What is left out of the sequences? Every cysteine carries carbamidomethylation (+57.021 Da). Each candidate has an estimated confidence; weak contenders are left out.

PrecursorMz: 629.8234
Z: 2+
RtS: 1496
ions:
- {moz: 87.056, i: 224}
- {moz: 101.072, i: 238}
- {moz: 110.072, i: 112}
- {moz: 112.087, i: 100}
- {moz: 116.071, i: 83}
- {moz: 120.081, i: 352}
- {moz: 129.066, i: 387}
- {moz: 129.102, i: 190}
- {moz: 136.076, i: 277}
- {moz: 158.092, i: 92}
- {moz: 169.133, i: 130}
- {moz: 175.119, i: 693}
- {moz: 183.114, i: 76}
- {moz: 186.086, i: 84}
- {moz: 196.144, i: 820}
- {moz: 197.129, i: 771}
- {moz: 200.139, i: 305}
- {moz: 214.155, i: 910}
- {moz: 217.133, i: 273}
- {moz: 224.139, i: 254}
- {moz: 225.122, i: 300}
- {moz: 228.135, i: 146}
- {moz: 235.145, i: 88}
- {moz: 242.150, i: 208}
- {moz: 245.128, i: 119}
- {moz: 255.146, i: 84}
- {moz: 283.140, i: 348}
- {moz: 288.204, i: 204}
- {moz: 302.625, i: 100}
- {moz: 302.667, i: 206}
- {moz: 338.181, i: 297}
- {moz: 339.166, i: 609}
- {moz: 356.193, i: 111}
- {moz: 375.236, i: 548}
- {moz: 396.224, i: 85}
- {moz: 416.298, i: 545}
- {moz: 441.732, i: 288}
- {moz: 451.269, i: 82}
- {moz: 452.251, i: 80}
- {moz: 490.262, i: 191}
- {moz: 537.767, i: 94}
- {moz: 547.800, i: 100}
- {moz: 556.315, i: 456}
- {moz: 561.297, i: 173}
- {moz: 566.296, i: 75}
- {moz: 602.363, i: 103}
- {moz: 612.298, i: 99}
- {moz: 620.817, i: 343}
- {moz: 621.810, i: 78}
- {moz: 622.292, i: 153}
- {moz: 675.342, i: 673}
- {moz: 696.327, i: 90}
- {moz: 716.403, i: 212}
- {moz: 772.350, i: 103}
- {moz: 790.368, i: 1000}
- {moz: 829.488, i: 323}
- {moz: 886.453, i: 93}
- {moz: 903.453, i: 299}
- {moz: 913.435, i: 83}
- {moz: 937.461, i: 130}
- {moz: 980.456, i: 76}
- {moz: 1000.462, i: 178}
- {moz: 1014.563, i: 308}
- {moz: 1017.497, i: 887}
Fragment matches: 87.056 [immonium N] | 101.072 [a1+] | 112.087 [immonium R-NH3] | 158.092 [y1-NH3+] | 175.119 [y1+] | 186.086 [int NA] | 200.139 [int IN-CO] | 214.155 [a2+] | 224.139 [b2-H2O+] | 225.122 [b2-NH3+] | 228.135 [int IN] | 242.150 [b2+] | 288.204 [y2+] | 339.166 [b3-NH3+] | 356.193 [b3+] | 375.236 [y3+] | 451.269 [b4-H2O+] | 452.251 [b4-NH3+] | 490.262 [y4+] | 561.297 [y5+] | 566.296 [b5-H2O+] | 620.817 [p-H2O++] | 675.342 [y6+] | 790.368 [y7+] | 903.453 [y8+] | 1000.462 [y9-NH3+] | 1017.497 [y9+]
Peptide: QINIDNADSIR, 99%
PTMs: none
Error: +0.7 ppm
Explained intensity: 53%
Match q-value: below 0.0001
Protein match: Glutamate dehydrogenase (A0A068Y8H1)
Residues: 354-364
Neutral mass: 1257.632 Da
Stretches of unproven order: Q1-I2
Another precursor seems to contribute: FPGQLNADLRK, charge 2, m/z 629.85; its peaks: 245.128 [b2+] | 416.298 [y3+] | 602.363 [y5+] | 716.403 [y6+] | 829.488 [y7+] | 1014.563 [y9+]

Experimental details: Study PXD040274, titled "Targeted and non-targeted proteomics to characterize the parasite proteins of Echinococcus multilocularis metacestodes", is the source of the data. The biological source of the sample is Echinococcus multilocularis. Vesicle tissue lysed in 8 M urea, reduced, alkylated, short SDS-PAGE, lane cut into five slices, in-gel trypsin digestion; nanoLC C18 40-min gradient on Q Exactive, data-dependent top-10 label-free acquisition. The protease here was trypsin. The fragments were produced by HCD.